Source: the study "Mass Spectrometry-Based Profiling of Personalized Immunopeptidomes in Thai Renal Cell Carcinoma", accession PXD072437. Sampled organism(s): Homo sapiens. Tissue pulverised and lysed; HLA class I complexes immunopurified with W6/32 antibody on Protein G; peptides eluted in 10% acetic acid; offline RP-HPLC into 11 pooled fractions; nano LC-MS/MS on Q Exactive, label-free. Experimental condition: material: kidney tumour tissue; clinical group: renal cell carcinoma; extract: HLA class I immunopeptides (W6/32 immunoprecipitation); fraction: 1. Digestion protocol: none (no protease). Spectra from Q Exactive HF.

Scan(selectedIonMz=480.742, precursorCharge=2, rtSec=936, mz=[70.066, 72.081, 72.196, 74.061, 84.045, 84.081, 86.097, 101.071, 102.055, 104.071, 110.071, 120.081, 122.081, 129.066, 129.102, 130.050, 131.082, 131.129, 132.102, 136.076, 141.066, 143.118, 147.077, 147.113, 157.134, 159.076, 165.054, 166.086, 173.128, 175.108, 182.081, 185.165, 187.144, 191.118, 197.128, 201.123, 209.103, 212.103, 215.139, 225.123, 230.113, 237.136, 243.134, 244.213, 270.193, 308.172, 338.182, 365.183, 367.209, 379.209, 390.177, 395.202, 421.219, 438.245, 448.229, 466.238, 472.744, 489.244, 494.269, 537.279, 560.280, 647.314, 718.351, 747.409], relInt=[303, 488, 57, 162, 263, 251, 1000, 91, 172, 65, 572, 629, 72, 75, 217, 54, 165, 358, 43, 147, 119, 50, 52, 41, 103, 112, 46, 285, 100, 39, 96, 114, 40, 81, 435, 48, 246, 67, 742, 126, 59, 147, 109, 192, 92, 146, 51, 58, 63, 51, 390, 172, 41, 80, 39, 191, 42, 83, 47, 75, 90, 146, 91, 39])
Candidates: {"ELASAVHAY": "almost certain"}
Elemental formula: C43H65N11O14
Monoisotopic mass: 959.4712 Da
Share of listed intensity explained: 55%
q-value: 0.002
Organism: Homo sapiens
Measured neutral mass: 959.469 Da
Order not fixed by the main ion series: E1-L2, H7-A8
Fragment assignments: 72.081 = imm(V), 84.045 = imm(E-H2O), 86.097 = imm(L/I), 102.055 = a1, 110.071 = imm(H), 131.082 = internal AS-CO, 136.076 = imm(Y), 141.066 = internal AS-H2O, 159.076 = internal AS, 182.081 = y1, 209.103 = internal HA, 212.103 = internal ASA-H2O, 215.139 = a2, 225.123 = b2-H2O, 230.113 = internal ASA, 237.136 = internal VH, 243.134 = b2, 308.172 = internal AVH, 379.209 = internal AVHA, 390.177 = y3, 395.202 = internal SAVH, 489.244 = y4, 560.280 = y5, 647.314 = y6, 718.351 = y7